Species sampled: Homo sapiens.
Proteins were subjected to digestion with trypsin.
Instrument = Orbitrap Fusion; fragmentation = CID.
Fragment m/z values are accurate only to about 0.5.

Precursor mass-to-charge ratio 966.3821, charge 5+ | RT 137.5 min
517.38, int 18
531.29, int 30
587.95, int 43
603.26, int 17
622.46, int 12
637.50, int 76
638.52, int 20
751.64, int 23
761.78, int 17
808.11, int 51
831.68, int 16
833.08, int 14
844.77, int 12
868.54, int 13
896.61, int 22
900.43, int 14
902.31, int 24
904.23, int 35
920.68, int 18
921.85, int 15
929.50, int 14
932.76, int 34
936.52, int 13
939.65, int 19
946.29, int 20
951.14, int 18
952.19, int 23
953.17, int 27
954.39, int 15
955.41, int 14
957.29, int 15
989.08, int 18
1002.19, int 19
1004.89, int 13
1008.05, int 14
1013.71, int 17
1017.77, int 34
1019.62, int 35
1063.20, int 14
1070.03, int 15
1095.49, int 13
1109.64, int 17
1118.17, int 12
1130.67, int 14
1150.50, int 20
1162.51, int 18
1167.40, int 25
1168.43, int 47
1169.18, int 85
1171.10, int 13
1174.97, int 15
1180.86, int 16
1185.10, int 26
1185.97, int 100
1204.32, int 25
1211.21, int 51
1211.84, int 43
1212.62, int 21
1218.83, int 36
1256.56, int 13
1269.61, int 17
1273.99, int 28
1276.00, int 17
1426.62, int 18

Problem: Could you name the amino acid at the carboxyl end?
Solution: Residue: lysine (K).

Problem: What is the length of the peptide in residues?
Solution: Peptide length = 31 residues.

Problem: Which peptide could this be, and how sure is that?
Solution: (tmtpro)-K(tmtpro)QPVIVPMYAAGLGMLEPTK(tmtpro)EPLK(tmtpro)PLSAAEK(tmtpro) (0.99)

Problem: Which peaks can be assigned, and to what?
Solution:
m/z 531.29: b4(2+)
m/z 587.95: b5(2+)
m/z 637.50: b6(2+)
m/z 751.64: b8(2+)
m/z 831.68: y10(2+)
m/z 833.08: b9(2+)
m/z 868.54: b10(2+)
m/z 904.23: b11(2+)
m/z 932.76: b12(2+)
m/z 989.08: b13(2+) or y19(3+)
m/z 1017.77: b14(2+)
m/z 1019.62: y7
m/z 1174.97: b5
m/z 1185.97: y25(3+)
m/z 1204.32: b17(2+)
m/z 1211.21: y14(2+)
m/z 1218.83: y26(3+)
m/z 1273.99: b6
m/z 1276.00: y15(2+)
m/z 1426.62: y18(2+)

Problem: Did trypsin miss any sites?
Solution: 2 in total, after K1 and K20.

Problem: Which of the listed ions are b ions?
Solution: b4, b5, b6, b8, b9, b10, b11, b12, b14 and b17.

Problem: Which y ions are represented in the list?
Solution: y7, y10, y14, y15, y18, y25 and y26.